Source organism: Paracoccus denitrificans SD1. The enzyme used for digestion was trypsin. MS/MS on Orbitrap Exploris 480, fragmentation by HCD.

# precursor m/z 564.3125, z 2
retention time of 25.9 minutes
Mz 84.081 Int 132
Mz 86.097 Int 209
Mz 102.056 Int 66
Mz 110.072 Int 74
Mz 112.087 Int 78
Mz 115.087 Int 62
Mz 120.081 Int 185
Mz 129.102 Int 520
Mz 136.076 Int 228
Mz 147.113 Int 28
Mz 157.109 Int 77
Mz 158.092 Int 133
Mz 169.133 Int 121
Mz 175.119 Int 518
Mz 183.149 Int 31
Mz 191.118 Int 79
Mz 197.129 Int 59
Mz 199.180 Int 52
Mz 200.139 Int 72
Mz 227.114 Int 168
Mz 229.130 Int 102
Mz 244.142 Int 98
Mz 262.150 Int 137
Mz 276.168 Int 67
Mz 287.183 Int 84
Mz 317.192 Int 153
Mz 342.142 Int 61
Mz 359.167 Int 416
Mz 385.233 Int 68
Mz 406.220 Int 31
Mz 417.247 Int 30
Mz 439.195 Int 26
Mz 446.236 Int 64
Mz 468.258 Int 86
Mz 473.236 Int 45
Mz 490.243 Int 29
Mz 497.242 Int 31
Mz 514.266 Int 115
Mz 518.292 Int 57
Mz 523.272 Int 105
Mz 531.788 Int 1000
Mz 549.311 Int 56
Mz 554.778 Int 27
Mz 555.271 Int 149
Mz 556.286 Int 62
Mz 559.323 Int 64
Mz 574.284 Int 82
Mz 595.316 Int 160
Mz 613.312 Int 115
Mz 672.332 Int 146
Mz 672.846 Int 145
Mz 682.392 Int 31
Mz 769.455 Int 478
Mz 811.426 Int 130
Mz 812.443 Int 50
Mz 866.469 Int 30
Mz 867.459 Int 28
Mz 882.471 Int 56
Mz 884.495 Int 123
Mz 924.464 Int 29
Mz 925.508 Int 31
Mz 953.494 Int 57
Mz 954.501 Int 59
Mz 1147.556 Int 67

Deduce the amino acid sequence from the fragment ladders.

Precursor m/z = 564.3125, charge = 2+, neutral mass = 1126.610 Da.

The y ions, taken from the C-terminus, build up from water plus a proton (19.018):
y1 175.119: +156.101 = R
y3 317.192: +142.073 = possibly A + A
y4 446.236: +129.044 = E
y5 559.323: +113.087 = L/I
y7 769.455: +210.132 = maybe L/I + P; order not shown
y8 884.495: +115.040 = D
From: last y ion; to: whole peptide (MH+); difference: 243.12 = maybe D + K, or R + S; order not shown

We read the b series from the N-terminus, starting from a proton (1.007):
b2 244.142: +243.135 = maybe D + K, or R + S; order not shown
b3 359.167: +115.025 = D
b? 682.392: +323.225 = residues left unassigned
b? 811.426: +129.034 = E
b? 882.471: +71.045 = A
b? 953.494: +71.023 = A
Delta mass, final b ion to full peptide (MH+ minus water): 156.11 = R

What the steps support is <gap 243.135>D<gap 210.132>LEAAR; they leave the rest open. Leu and Ile weigh the same, so both are written L.

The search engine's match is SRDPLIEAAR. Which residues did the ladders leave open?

243.135 Da is SR, whose residues add up to 243.133.
210.132 Da is PL, whose residues add up to 210.137.
Whole peptide: calculated 1126.609 Da, measured 1126.610.

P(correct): 99%
Ion assignments: y1 = 175.119; y7 = 769.455; b3 = 359.167; Imm-L/I = 86.097; b2-NH3 = 227.114; y3 = 317.192; y1-NH3 = 158.092; b7 = 811.426; y8 = 884.495; y2-NH3 = 229.130; b2 = 244.142; b9-H2O++ = 468.258; Imm-R-NH3 = 112.087; y1-H2O = 157.109; y7++ = 385.233; Imm-E = 102.056; y5 = 559.323; y4 = 446.236; b3-NH3 = 342.142; b9 isotope = 954.501; b9 = 953.494; b8 = 882.471; a9 = 925.508; b6 = 682.392; b7++ = 406.220; y8-H2O = 866.469; y8-NH3 = 867.459; b4-NH3 = 439.195